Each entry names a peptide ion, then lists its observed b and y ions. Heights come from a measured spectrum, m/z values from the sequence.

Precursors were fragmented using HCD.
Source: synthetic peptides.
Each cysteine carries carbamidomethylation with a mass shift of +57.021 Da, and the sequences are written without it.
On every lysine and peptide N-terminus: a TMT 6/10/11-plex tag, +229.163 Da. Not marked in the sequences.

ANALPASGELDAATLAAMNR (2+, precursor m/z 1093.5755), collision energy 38
* 486.287	100 "b3"
* 599.371	66 "b4"
* 415.250	44 "b2"
* 918.483	34 "y9"
* 301.207	22 "b1"
* 175.119	16 "y1"
* 1587.780	15 "y16"
* 562.277	7 "y5"
* 767.461	6 "b6"
* 1040.557	5 "b9"
* 1146.594	5 "y11"
* 491.239	4 "y4"
* 776.408	4 "y7"
* 1033.510	4 "y10"
* 420.202	3 "y3"
* 675.361	3 "y6"
* 847.445	3 "y8"
* 854.493	3 "b7"
* 1268.668	3 "b11"
* 1332.658	3 "y13"
* 289.162	2 "y2"
* 1419.690	2 "y14"
* 1700.864	1 "y17"

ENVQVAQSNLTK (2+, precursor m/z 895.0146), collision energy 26
* 990.578	100 "y7"
* 799.451	90 "b5"
* 700.383	75 "b4"
* 572.324	62 "b3"
* 376.276	51 "y1"
* 870.488	48 "b6"
* 791.482	47 "y5"
* 1217.705	47 "y9"
* 359.213	44 "b1"
* 477.323	43 "y2"
* 1089.646	42 "y8"
* 919.541	36 "y6"
* 473.256	33 "b2"
* 998.547	32 "b7"
* 1430.816	21 "y11"
* 704.450	20 "y4"
* 1312.706	19 "b10"
* 1413.754	19 "b11"
* 590.407	16 "y3"
* 1199.622	15 "b9"
* 1316.774	13 "y10"
* 1085.579	12 "b8"
* 545.327	6 "y8^2"
* 609.356	2 "y9^2"

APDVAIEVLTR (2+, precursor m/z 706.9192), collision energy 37
* 1112.631	100 "y10"
* 301.207	93 "b1"
* 900.551	60 "y8"
* 175.119	51 "y1"
* 513.287	40 "b3"
* 683.393	38 "b5"
* 925.519	37 "b7"
* 488.319	26 "y4"
* 796.477	15 "b6"
* 1024.588	14 "b8"
* 612.355	13 "b4"
* 801.483	13 "y7"
* 1015.578	7 "y9"
* 1137.672	7 "b9"
* 276.167	6 "y2"
* 730.446	6 "y6"
* 617.362	5 "y5"
* 389.251	4 "y3"

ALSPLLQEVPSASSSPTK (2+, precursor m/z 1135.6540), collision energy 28
* 1090.594	100 "y9"
* 1180.714	62 "b9"
* 501.323	44 "b3"
* 574.376	26 "y3"
* 824.544	23 "b6"
* 1081.646	23 "b8"
* 414.291	16 "b2"
* 711.460	16 "b5"
* 952.603	15 "b7"
* 1189.663	14 "y10"
* 376.276	13 "y1"
* 1318.705	13 "y11"
* 1446.764	13 "y12"
* 301.207	10 "b1"
* 835.472	10 "y6"
* 661.408	9 "y4"
* 1769.985	9 "y15"
* 885.496	7 "y15^2"
* 748.440	6 "y5"
* 1696.932	6 "b15"
* 906.509	5 "y7"
* 1559.848	5 "y13"